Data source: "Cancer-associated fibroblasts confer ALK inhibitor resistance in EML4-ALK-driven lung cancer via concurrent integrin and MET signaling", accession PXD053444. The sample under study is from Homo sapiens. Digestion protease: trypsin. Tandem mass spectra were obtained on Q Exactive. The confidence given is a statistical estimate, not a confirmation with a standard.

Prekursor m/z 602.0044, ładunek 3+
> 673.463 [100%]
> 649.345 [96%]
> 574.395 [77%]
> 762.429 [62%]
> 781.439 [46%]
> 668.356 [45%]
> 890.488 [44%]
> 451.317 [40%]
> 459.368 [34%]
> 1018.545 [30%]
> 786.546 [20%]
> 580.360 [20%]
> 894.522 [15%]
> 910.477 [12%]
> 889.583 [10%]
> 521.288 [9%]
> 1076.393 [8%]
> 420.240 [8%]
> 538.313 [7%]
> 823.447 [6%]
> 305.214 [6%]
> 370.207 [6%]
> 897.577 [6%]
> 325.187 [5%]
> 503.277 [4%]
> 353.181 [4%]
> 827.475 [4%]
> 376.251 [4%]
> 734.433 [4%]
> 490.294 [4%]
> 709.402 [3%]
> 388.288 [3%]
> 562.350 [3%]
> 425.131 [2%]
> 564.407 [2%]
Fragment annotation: y1 = 451.317; y2 = 580.360; y3 = 709.402; y4 = 823.447; y5 = 910.477; b1 = 376.251; b3 = 668.356; b4 = 781.439; b5 = 894.522; y2-H2O = 562.350; y6-H2O++ = 503.277; tag ion = 305.214
Best candidate: (tmtpro)-AYEILSNEEK(tmtpro) (confidence 0.99)
Mods: a TMTpro tag on the N-terminus and a TMTpro tag on K10
Molecular formula: C68[13C]14H132N14[15N]4O26
Calculated mass: 1802.9911 Da
Mass error: +0.1 ppm
Share of listed intensity explained: 27%
Bond coverage: 8 of 9
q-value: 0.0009
Species: Homo sapiens